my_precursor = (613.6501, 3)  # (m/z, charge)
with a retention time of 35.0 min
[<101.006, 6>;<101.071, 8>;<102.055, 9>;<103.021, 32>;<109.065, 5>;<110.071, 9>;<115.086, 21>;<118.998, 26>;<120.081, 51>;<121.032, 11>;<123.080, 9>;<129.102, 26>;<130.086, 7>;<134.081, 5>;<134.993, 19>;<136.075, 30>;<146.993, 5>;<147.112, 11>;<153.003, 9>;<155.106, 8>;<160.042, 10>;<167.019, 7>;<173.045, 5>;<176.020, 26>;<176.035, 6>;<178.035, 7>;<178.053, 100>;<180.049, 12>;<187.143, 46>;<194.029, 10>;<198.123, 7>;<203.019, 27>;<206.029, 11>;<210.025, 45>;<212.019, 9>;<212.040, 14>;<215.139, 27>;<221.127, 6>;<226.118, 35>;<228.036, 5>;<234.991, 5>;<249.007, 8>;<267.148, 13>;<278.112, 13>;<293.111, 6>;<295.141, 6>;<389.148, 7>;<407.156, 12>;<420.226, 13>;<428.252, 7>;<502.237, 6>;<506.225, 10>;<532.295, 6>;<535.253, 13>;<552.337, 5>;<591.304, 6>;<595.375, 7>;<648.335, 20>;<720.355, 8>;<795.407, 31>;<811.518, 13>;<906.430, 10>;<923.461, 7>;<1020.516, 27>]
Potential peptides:
- TLVNYEVPQFLDC[Carbamidomethyl]LK, very high, 99%
Formula: C84H131N19O25S; Calculated mass: 1837.9284 Da; Precursor error: +0.0 ppm; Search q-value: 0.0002; From protein: Piwi-like protein 1 (Piwil1, Q9JMB7); Organism: Mus musculus; Measured neutral mass: 1837.928 Da; Order not fixed by the main ion series: T1-L2, V3-N4, Y5-E6, C13-L14
Fragment matches: immonium F at 120.08; a2+ at 187.14; y6+ at 795.41; immonium Y at 136.08; b2+ at 215.14; y8+ at 1020.52; y1-H2O+ at 129.10; y5+ at 648.34; y4+ at 535.25; y3+ at 420.23; int NYE at 407.16; y1+ at 147.11; int VNYE at 506.23; y7-NH3+ at 906.43; immonium E at 102.06; b6+ at 720.36; immonium Q at 101.07; b4+ at 428.25; int LDC[Carbamidomethyl] at 389.15; y1-NH3+ at 130.09; y7+ at 923.46

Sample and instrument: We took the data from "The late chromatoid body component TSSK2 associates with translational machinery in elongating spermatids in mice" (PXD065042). Organism: Mus musculus. The study asks what the late chromatoid body does in elongating mouse spermatids, by identifying proteins that interact with its marker kinase TSSK2. TSSK2 complexes were immunoprecipitated from adult mouse testis lysate in two replicates and compared with a control mouse IgG immunoprecipitation by LC-MS/MS. Conditions of this sample: strain: C57BL/6; material: testis lysate; treatment: anti-TSSK2 immunoprecipitation; extract: co-immunoprecipitation on Protein G beads. Enzyme: trypsin. Fragmentation: HCD; instrument: Q Exactive HF.